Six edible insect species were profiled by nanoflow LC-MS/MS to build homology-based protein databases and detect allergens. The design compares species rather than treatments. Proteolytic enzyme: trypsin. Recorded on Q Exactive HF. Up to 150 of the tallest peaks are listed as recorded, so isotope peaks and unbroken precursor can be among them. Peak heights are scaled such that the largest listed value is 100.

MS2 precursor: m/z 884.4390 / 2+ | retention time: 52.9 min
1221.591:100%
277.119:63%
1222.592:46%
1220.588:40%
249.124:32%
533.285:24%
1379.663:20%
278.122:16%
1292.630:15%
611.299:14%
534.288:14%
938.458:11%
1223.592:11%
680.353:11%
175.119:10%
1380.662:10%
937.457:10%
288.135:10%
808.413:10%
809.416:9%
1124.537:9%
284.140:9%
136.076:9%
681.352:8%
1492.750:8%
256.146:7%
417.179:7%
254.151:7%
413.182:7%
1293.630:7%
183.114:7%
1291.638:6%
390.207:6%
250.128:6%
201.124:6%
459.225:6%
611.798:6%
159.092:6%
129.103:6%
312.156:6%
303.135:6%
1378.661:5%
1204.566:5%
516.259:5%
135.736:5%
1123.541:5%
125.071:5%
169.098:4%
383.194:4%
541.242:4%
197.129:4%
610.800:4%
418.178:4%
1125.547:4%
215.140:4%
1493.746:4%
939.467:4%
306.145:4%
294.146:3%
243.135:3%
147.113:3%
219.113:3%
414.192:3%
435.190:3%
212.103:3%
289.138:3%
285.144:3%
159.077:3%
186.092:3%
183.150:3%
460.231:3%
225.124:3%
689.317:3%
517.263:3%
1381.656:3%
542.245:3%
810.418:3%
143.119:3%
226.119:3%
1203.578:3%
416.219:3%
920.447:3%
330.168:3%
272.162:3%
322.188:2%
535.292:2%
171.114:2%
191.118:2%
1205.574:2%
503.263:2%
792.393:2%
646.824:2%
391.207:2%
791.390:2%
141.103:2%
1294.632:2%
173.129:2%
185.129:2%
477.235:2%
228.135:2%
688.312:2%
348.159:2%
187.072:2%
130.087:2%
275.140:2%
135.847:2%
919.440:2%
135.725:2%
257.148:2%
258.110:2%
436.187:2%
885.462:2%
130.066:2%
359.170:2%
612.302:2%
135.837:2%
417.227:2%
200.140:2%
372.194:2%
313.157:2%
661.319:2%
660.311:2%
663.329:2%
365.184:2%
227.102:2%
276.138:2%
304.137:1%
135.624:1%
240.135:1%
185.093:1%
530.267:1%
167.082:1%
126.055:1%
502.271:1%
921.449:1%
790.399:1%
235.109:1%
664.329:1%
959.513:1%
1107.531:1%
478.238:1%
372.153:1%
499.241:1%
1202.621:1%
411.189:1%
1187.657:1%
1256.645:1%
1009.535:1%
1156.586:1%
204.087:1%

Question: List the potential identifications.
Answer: FELSAPWEQFPNFR (0.99)

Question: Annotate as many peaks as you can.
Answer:
  159.09 W immonium
  175.12 y1
  249.12 a2
  250.13 a2 isotope
  254.15 int LSA-H2O
  272.16 int LSA
  277.12 b2
  278.12 b2 isotope
  312.16 int ELS-H2O
  313.16 int ELS-H2O isotope
  322.19 y2
  330.17 int ELS
  359.17 int FPN
  372.19 b3-H2O
  390.21 b3
  391.21 b3 isotope
  413.18 int PWE
  459.23 b4-H2O
  460.23 b4-H2O isotope
  477.24 b4
  478.24 b4 isotope
  516.26 y4-NH3
  517.26 y4-NH3 isotope
  530.27 b5-H2O
  533.29 y4
  534.29 y4 isotope
  535.29 y4 2nd isotope
  541.24 int PWEQ
  542.25 int PWEQ isotope
  610.80 y9 2+
  663.33 y5-NH3
  680.35 y5
  681.35 y5 isotope
  688.31 int PWEQF
  791.39 y6-NH3
  808.41 y6
  809.42 y6 isotope
  810.42 y6 2nd isotope
  919.44 y7-H2O
  937.46 y7
  938.46 y7 isotope
  939.47 y7 2nd isotope
  1123.54 y8
  1220.59 y9
  1291.64 y10
  1378.66 y11

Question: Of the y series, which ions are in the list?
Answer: y1, y2, y4, y5, y6, y7, y8, y9, y10 and y11.

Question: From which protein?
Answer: NADH dehydrogenase [ubiquinone] iron-sulfur protein 3, mitochondrial (GEV33_013984, A0A8J6L5V3, Tenebrio molitor), residues 515 to 528.

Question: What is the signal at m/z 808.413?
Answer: That peak, m/z 808.413, is y6: the last 6 residues (QFPNFR), charge 1+.